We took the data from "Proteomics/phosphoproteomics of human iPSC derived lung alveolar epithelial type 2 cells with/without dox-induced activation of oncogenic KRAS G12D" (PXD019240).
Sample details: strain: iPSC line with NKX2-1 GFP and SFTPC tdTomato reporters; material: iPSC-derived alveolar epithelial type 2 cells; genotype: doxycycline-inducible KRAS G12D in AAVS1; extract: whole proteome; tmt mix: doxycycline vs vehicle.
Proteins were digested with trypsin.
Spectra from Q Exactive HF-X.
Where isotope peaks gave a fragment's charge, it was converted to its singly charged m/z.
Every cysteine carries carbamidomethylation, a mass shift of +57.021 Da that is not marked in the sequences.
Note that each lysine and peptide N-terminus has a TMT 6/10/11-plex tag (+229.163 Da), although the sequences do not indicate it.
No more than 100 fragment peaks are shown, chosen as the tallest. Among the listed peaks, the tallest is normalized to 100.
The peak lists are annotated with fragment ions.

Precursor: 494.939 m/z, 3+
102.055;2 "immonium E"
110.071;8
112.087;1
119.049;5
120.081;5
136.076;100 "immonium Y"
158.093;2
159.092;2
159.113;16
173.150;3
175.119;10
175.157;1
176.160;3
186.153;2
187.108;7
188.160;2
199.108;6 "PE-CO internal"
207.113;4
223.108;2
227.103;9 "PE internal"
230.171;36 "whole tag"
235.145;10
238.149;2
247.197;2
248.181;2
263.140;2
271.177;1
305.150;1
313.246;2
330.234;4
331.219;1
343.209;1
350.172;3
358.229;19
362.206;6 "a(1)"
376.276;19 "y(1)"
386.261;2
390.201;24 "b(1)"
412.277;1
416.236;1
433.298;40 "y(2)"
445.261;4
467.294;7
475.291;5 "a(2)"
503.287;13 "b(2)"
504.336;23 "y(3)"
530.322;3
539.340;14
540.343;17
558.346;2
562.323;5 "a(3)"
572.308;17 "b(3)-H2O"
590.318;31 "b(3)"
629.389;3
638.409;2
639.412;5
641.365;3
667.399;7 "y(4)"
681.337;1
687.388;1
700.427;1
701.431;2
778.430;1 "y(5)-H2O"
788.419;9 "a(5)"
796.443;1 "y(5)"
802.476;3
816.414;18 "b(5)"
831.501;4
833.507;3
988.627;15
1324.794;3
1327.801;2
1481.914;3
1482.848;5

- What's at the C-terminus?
  That is lysine (K).

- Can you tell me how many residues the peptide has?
  The peptide has 9 residues.

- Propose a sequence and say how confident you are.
  CLSPEYAGK
Probability: 99%

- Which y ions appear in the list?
  y1, y2, y3, y4 and y5.

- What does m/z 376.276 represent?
  Assignment for m/z 376.276: y(1), i.e. the last residue (K), charge 1+.

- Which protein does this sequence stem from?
  Inner nuclear membrane protein Man1 (LEMD3, Q9Y2U8), residues 838 to 846.